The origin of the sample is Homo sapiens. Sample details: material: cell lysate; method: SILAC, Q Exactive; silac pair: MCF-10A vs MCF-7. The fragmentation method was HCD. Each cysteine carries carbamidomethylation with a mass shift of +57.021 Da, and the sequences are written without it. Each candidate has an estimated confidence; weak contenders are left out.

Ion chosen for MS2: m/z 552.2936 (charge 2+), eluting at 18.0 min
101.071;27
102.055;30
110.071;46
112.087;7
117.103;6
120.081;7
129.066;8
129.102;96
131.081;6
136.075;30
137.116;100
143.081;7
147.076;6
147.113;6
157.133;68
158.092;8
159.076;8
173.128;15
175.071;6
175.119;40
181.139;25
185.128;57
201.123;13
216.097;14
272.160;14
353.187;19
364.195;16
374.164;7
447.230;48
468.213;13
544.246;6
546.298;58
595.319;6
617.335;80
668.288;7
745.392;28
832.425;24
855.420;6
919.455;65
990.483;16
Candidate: LASSQAVSNAR, confident
Molecular formula: C44H78N16O17
Calculated monoisotopic mass: 1102.5731 Da
Mass error: -0.4 ppm
Matched intensity: 56%
Cleavages seen: 7 of 10
Organism: Homo sapiens
Fragment annotation: {"101.071": "imm Q", "112.087": "imm R-NH3", "131.081": "internal AS-CO", "147.076": "internal SS-CO", "157.133": "a2", "158.092": "y1-NH3", "159.076": "internal AS", "175.071": "internal SS", "175.119": "y1", "185.128": "b2", "216.097": "internal SQ", "272.160": "b3", "364.195": "y7-H2O 2+", "374.164": "internal ASSQ", "447.230": "y4", "546.298": "y5", "617.335": "y6", "745.392": "y7", "832.425": "y8", "919.455": "y9"}